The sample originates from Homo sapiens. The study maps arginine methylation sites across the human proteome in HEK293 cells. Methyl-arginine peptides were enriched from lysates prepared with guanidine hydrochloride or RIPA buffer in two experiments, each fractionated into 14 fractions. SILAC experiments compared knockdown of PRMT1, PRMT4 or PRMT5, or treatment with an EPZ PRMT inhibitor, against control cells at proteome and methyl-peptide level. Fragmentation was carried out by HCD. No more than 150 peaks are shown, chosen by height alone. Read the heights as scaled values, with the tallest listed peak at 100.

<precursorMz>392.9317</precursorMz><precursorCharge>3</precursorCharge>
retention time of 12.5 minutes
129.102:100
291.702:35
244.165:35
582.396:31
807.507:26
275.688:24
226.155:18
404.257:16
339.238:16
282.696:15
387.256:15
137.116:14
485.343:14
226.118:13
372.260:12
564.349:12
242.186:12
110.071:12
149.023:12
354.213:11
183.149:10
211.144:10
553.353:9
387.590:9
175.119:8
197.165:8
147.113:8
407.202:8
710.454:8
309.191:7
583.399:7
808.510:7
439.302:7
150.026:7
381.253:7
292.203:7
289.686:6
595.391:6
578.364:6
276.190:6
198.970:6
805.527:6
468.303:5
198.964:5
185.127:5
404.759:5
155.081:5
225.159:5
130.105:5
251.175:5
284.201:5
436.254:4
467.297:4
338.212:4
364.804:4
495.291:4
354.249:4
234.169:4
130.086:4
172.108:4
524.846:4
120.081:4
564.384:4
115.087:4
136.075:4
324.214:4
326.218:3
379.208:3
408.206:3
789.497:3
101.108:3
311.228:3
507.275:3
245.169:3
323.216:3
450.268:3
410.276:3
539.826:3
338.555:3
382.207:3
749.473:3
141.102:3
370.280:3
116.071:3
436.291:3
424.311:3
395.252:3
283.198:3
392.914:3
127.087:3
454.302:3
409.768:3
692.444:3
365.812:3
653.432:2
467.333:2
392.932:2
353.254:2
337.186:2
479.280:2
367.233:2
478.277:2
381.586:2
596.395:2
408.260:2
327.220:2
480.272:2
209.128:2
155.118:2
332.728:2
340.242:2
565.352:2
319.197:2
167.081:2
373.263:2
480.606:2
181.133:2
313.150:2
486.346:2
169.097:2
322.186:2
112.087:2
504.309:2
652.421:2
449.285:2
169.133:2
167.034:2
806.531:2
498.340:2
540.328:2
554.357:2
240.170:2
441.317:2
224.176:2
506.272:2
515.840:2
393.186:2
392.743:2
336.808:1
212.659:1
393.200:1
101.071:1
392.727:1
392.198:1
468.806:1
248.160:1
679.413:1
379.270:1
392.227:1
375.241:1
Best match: KLKPGAPLKPK (99%)
Modified residues: none | Chemical formula: C56H101N15O12 | Theoretical neutral mass: 1175.7754 Da | Bonds covered: 10 of 10 | Residues the ladder does not order: none
Peak annotations: y1 = 147.11; y2 = 244.17; y3 = 372.26; y4 = 485.34; y5 = 582.40; y5^2+ = 291.70; y6 = 653.43; y7 = 710.45; y8 = 807.51; y8^2+ = 404.26; y9^2+ = 468.30; y10^2+ = 524.85; b2 = 242.19; b3 = 370.28; b4 = 467.33; b4^2+ = 234.17; b6 = 595.39; b7 = 692.44; b8 = 805.53; b10^2+ = 515.84; y1-18 = 129.10; y1-17 = 130.09; y2-18 = 226.16; y3-18 = 354.25; b2-18 = 224.18; b2-17 = 225.16; b3-17 = 353.25; b6-17 = 578.36; b6-17^2+ = 289.69; b7-17^2+ = 338.21; a1 = 101.11; parent-17^3+ = 387.26; parent^3+ = 392.93; internal PGA = 226.12; internal LKP = 339.24; internal KPGA = 354.21; internal APLK = 410.28; internal PGAPL = 436.25; internal PLKP = 436.29; internal PGAPLK = 564.35; y1-18 13C = 130.11; y2 13C = 245.17; y5^2+ 13C = 292.20; internal LKP 13C = 340.24; y3 13C = 373.26; parent-17^3+ 13C = 387.59; y8^2+ 13C = 404.76; y9^2+ 13C = 468.81; y4 13C = 486.35; internal PGAPLK 13C = 565.35; y5 13C = 583.40; b6 13C = 596.40; b8 13C = 806.53; y8 13C = 808.51